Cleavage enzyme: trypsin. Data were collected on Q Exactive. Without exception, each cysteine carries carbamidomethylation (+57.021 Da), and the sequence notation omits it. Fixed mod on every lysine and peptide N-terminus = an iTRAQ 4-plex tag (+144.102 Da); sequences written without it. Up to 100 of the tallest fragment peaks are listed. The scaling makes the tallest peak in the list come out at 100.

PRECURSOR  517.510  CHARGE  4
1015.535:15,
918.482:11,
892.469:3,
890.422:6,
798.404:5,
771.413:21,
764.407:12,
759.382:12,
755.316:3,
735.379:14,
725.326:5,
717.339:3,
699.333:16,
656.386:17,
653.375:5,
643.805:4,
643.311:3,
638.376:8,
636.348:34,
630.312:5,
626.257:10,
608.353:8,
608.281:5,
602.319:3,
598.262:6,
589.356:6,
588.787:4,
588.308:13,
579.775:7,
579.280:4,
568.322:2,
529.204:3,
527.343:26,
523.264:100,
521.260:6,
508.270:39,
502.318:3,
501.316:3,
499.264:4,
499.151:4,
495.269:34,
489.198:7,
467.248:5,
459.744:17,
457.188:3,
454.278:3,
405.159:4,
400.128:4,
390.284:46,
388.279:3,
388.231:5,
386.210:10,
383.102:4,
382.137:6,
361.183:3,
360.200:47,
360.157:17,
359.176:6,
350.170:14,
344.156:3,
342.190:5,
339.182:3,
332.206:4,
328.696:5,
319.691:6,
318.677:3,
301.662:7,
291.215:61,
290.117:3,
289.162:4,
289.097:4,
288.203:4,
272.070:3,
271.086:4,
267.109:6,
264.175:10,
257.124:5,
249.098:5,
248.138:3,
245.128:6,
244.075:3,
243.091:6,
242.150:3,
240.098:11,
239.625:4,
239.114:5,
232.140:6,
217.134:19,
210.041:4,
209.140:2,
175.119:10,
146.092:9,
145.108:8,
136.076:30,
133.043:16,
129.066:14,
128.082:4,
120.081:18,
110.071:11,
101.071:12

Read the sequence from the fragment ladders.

The precursor appears at m/z 517.510 with charge 4+; its neutral mass is 2066.011 Da.

y-ion series, C-terminus onward, starting at 19.018 (water plus a proton):
y1 291.215: +272.197 = K(+144.10)
y2 390.284: +99.069 = V
y3 527.343: +137.059 = H
y4 656.386: +129.043 = E
y5 771.413: +115.027 = D
y6 918.482: +147.069 = F
y7 1015.535: +97.053 = P
Gap between the last y ion and the whole peptide (MH+): 1051.48 = an unread stretch

b ladder (N-terminus first), start = proton (1.007):
b1 232.140: +231.133 = S with the terminal +144.10
b2 360.200: +128.060 = Q
b3 523.264: +163.064 = Y
b4 636.348: +113.084 = L/I
b5 764.407: +128.059 = Q
b6 892.469: +128.062 = Q

Given the precursor mass, the b ion at 892.469 and the y ion at 1015.535 break bonds that are 160.02 apart: C(+57.02)

SQYLQQCPFDEHVK, calculated mass 2066.013 Da, is the peptide that was matched. The mass differences alone cannot distinguish L from I.

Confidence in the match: 0.99
Peak labels: 101.071: Q immonium; 110.071: H immonium; 120.081: F immonium; 133.043: C(cam) immonium; 136.076: Y immonium; 145.108: cleaved tag; 217.134: internal PF-CO; 232.140: b1; 239.114: internal EH-CO; 242.150: internal LQ; 245.128: internal PF; 249.098: internal EH-H2O; 257.124: internal QQ; 264.175: y3²⁺; 267.109: internal EH; 289.097: internal QC; 291.215: y1; 319.691: y4-H2O²⁺; 328.696: y4²⁺; 332.206: a2; 339.182: y7³⁺; 342.190: b2-H2O; 360.157: internal PFD; 360.200: b2; 382.137: internal DEH; 386.210: y5²⁺; 390.284: y2; 405.159: internal CPF; 459.744: y6²⁺; 489.198: internal PFDE; 495.269: a3; 499.264: y7-H2O²⁺; 508.270: y7²⁺; 523.264: b3; 527.343: y3; 529.204: internal FDEH; 579.280: y8-H2O²⁺; 579.775: y8-NH3²⁺; 608.353: a4; 626.257: internal PFDEH; 636.348: b4; 638.376: y4-H2O; 643.311: y9-H2O²⁺; 643.805: y9-NH3²⁺; 656.386: y4; 725.326: internal PFDEHV; 764.407: b5; 771.413: y5; 892.469: b6; 918.482: y6; 1015.535: y7